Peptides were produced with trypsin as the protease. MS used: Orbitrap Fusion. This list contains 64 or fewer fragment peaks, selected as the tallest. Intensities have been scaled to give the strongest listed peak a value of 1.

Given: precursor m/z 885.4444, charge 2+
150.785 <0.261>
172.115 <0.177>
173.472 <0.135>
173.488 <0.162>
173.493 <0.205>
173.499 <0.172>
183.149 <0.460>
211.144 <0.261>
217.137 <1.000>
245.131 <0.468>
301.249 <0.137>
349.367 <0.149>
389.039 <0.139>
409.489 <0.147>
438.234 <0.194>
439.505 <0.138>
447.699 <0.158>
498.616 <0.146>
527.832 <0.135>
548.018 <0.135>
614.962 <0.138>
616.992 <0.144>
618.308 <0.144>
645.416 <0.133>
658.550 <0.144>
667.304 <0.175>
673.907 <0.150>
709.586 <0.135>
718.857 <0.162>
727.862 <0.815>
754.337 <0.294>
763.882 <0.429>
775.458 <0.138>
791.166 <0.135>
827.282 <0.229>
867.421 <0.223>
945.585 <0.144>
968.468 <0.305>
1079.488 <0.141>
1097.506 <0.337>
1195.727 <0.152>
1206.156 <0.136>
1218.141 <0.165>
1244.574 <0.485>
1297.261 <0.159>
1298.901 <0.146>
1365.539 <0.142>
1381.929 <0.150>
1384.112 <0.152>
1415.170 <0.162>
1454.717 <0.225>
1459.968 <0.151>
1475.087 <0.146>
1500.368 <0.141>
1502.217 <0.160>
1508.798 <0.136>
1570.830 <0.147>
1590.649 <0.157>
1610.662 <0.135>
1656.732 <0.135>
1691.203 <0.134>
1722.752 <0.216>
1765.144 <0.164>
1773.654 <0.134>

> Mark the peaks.
- y4, 438.234
- y6 +ND, 667.304
- y7 +S, 754.337
- y8 +L, 867.421
- y9 +T, 968.468
- y10 +E, 1097.506
- y11 +F, 1244.574
- y13 +PL, 1454.717
- y13^2+, 727.862
- b2 +MI, 245.131
- y13-H2O^2+, 718.857
- a2, 217.137

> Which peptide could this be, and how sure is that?
MIAPLFETLSNDYAGK (99%)

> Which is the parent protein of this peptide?
Thioredoxin H-type (TRXH, P80028), residues 42 to 57.

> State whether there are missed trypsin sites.
Zero missed sites.

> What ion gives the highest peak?
The peak at m/z 217.137 comes from a2, that is, the first 2 residues (MI), charge 1+, minus CO.

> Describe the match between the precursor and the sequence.
Referenced to the computed m/z of 885.4426, the error is +2.1 ppm.